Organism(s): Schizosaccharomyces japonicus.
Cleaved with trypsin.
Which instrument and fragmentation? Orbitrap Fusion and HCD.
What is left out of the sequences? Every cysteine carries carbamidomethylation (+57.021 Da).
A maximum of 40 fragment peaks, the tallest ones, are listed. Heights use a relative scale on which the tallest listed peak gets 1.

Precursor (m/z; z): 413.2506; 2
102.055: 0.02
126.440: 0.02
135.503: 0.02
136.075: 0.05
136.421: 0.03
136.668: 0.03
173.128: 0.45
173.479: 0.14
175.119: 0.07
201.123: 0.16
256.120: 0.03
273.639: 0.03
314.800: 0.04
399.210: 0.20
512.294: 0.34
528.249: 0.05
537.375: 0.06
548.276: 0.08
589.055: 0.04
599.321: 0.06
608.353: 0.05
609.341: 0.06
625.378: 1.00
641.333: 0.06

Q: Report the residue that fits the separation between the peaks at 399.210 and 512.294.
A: Between the peaks lies a gap of 113.084, matching leucine or isoleucine (L/I), for which the residue mass is 113.084.

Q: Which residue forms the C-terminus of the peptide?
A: R, arginine.

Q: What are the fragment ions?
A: 173.128 [a2], 175.119 [y1], 201.123 [b2], 399.210 [y3], 512.294 [y4], 608.353 [y5-NH3], 625.378 [y5]

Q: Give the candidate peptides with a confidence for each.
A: TVLLSHR
Assignment confidence: 95%
Alternatives: none close

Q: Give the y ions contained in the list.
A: y1, y3, y4 and y5.

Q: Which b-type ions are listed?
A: b2.

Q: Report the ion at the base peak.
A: Peak m/z 625.378 -> y5: the last 5 residues (LLSHR), charge 1+.